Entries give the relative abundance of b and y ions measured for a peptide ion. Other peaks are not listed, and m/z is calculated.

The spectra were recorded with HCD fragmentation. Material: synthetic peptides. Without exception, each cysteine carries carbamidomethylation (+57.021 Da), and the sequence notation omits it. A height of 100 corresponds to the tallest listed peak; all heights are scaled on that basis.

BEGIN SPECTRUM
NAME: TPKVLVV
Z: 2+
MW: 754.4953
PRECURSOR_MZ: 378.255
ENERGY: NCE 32
m/z (Th)	norm. int. (%)	Annotation
118.086	65	y1
199.108	9	b2
217.155	11	y2
270.181	3	b5++
327.203	20	b3
327.731	3	y6++
426.271	54	b4
539.355	100	b5
557.402	2	y5
638.424	27	b6
654.455	2	y6
END SPECTRUM

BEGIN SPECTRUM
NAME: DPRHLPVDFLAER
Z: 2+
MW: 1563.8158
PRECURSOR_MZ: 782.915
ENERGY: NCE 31
m/z (Th)	norm. int. (%)	Annotation
175.119	2	y1
635.351	5	y5
725.402	100	y12++
815.452	4	b7
946.499	2	y8
1196.642	2	y10
END SPECTRUM

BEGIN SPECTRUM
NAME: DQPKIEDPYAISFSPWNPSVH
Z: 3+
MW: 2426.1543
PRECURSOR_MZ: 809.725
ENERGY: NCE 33
m/z (Th)	norm. int. (%)	Annotation
156.077	41	y1
244.093	46	b2
255.145	11	y2
341.146	2	b3
342.177	6	y3
370.180	4	y6++
413.701	4	b7++
418.706	33	y7++
439.230	100	y4
462.222	50	y8++
469.241	2	b4
543.759	16	b9++
553.273	25	y5
579.272	24	y10++
582.325	5	b5
635.814	2	y11++
679.335	4	b12++
711.367	9	b6
739.352	10	y6
801.391	2	y14++
826.394	36	b7
836.405	55	y7
923.447	40	b8
1070.505	10	y9
1086.510	10	b9
1157.547	33	b10
1270.631	5	b11
END SPECTRUM

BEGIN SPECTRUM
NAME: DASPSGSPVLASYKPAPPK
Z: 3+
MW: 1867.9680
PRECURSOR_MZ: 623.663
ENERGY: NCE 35
m/z (Th)	norm. int. (%)	Annotation
147.113	28	y1
171.113	4	y3++
187.071	100	b2
244.166	35	y2
255.158	2	y5++
274.103	33	b3
319.205	2	y6++
341.218	96	y3
371.156	2	b4
400.737	2	y7++
412.255	4	y4
444.253	5	y8++
479.771	7	y9++
509.308	46	y5
536.313	14	y10++
585.848	3	y11++
634.374	53	y12++
637.403	13	y6
677.890	8	y13++
706.401	18	y14++
749.917	32	y15++
798.443	32	y16++
800.466	14	y7
841.959	3	y17++
887.499	28	y8
958.536	34	y9
1071.620	23	y10
1170.688	4	y11
1267.741	13	y12
END SPECTRUM

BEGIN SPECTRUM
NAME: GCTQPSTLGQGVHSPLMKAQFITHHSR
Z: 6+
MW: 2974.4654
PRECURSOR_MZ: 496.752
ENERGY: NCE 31
m/z (Th)	norm. int. (%)	Annotation
175.119	28	y1
200.109	42	y3++
218.059	95	b2
262.151	35	y2
268.638	20	y4++
319.107	15	b3
319.162	18	y5++
375.704	6	y6++
399.210	69	y3
408.891	5	y10+++
447.166	40	b4
449.238	25	y7++
490.266	8	y12+++
513.267	17	y8++
522.617	31	y13+++
536.269	65	y4
544.218	8	b5
548.786	71	y9++
551.628	23	y14+++
597.314	49	y15+++
612.833	60	y10++
637.316	98	y5
649.344	57	y17+++
678.354	35	y11++
711.037	100	y19+++
732.298	17	b7
734.896	20	y12++
748.732	28	y20+++
750.401	55	y6
783.422	88	y13++
826.938	49	y14++
895.468	35	y15++
897.469	57	y7
1025.528	22	y8
1096.565	35	y9
END SPECTRUM

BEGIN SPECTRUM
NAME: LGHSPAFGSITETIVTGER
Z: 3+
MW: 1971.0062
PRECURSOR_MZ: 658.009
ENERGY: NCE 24
m/z (Th)	norm. int. (%)	Annotation
171.113	6	b2
175.119	14	y1
361.183	39	y3
395.204	6	b4
427.711	7	b9++
462.231	41	y4
484.253	5	b10++
503.264	20	y9++
534.777	22	b11++
561.299	100	y5
599.299	16	b12++
649.822	38	b13++
674.383	40	y6
706.364	15	b14++
710.362	7	b7
775.431	59	y7
854.416	23	b9
904.473	29	y8
929.968	10	y18++
967.500	13	b10
1005.521	52	y9
1411.722	5	b14
END SPECTRUM

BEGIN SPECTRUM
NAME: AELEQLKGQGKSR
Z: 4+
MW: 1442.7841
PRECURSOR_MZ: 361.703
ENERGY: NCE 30
m/z (Th)	norm. int. (%)	Annotation
175.119	55	y1
201.087	51	b2
224.137	7	y4++
262.151	25	y2
316.677	26	y6++
334.533	3	y9+++
377.547	4	y10+++
380.725	79	y7++
390.246	8	y3
437.267	63	y8++
447.267	46	y4
501.296	25	y9++
565.817	83	y10++
575.326	15	y5
632.347	100	y6
760.442	37	y7
873.526	20	y8
END SPECTRUM

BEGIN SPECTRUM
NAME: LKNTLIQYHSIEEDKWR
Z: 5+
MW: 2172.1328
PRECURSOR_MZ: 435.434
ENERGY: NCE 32
m/z (Th)	norm. int. (%)	Annotation
175.119	53	y1
229.142	6	b4++
242.186	21	b2
245.150	19	y3++
285.684	3	b5++
302.664	44	y4++
356.229	18	b3
361.198	98	y2
367.185	9	y5++
400.532	27	y9+++
431.706	18	y6++
454.886	11	y10+++
457.277	57	b4
488.248	7	y7++
489.293	87	y3
497.572	4	y11+++
531.764	42	y8++
535.267	16	y12+++
570.361	28	b5
600.294	100	y9++
604.320	52	y4
681.826	51	y10++
733.363	49	y5
745.855	17	y11++
802.397	8	y12++
858.939	2	y13++
862.405	72	y6
975.489	32	y7
1062.521	88	y8
1199.580	11	y9
END SPECTRUM

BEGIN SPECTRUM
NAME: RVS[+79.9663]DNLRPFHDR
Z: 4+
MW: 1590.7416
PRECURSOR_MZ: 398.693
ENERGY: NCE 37
m/z (Th)	norm. int. (%)	Annotation
175.119	100	y1
214.106	30	y3++
256.177	78	b2
287.640	4	y4++
290.146	88	y2
314.175	6	y7+++
336.167	20	y5++
414.217	16	y6++
427.205	60	y3
470.759	22	y7++
527.781	6	y8++
574.273	30	y4
585.294	2	y9++
671.326	47	y5
END SPECTRUM

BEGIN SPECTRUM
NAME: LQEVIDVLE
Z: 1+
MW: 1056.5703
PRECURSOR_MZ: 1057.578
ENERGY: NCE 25
m/z (Th)	norm. int. (%)	Annotation
242.150	15	b2
261.145	3	y2
371.193	35	b3
470.261	56	b4
583.345	34	b5
588.324	8	y5
687.392	5	y6
698.372	64	b6
797.440	100	b7
910.524	35	b8
END SPECTRUM

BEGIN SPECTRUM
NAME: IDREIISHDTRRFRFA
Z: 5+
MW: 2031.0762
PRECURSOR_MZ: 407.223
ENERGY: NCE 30
m/z (Th)	norm. int. (%)	Annotation
229.118	2	b2
237.123	6	y2
257.635	3	b4++
284.837	2	y6+++
318.519	100	y7+++
348.701	2	y5++
356.861	5	y8+++
385.219	5	b3
402.548	13	y9+++
431.558	41	y10+++
446.237	3	b11+++
469.253	53	y11+++
477.275	27	y7++
482.764	2	b8++
506.948	6	y12+++
514.262	61	b4
534.789	12	y8++
540.278	10	b9++
549.962	8	y13+++
603.318	13	y9++
627.346	22	b5
646.834	19	y10++
740.430	4	b6
827.462	3	b7
END SPECTRUM

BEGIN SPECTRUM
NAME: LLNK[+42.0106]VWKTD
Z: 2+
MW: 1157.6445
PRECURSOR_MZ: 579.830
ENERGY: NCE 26
m/z (Th)	norm. int. (%)	Annotation
134.045	4	y1
227.175	45	b2
235.092	56	y2
341.218	9	b3
363.187	51	y3
409.724	1	y6++
462.787	5	b7++
466.745	33	y7++
511.324	31	b4
513.311	21	b8++
523.287	11	y8++
549.267	55	y4
610.392	35	b5
648.335	41	y5
796.472	28	b6
818.441	24	y6
924.567	10	b7
932.484	100	y7
1025.614	3	b8
1045.568	15	y8
END SPECTRUM

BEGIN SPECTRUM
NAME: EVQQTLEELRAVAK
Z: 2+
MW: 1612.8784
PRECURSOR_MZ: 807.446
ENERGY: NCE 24
m/z (Th)	norm. int. (%)	Annotation
147.113	29	y1
218.150	64	y2
229.118	6	b2
357.177	20	b3
388.255	18	y4
485.235	18	b4
544.357	23	y5
586.283	18	b5
629.362	25	y11++
649.341	47	b11++
657.441	21	y6
693.391	100	y12++
698.875	10	b12++
699.367	23	b6
734.394	10	b13++
742.925	18	y13++
786.483	34	y7
828.410	6	b7
915.526	49	y8
957.452	10	b8
1028.610	43	y9
1070.536	6	b9
1129.658	47	y10
1226.638	7	b10
1257.716	28	y11
1297.675	7	b11
1385.775	7	y12
1396.743	38	b12
1467.780	21	b13
END SPECTRUM

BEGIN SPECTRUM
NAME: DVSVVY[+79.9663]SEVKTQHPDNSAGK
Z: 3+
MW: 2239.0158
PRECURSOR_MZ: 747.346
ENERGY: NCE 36
m/z (Th)	norm. int. (%)	Annotation
147.113	8	y1
204.134	17	y2
215.103	56	b2
275.171	13	y3
302.135	33	b3
344.667	2	y7++
362.203	12	y4
401.203	6	b4
413.196	4	y8++
476.246	24	y5
500.271	2	b5
527.749	2	y10++
591.273	9	y6
591.797	9	y11++
641.331	10	y12++
688.326	100	y7
705.852	5	y13++
743.301	2	b6
749.368	17	y14++
825.385	23	y8
870.883	22	y15++
920.417	21	y16++
953.444	4	y9
969.951	4	y17++
1013.468	7	y18++
1054.491	30	y10
1182.586	19	y11
1281.655	6	y12
1410.697	2	y13
END SPECTRUM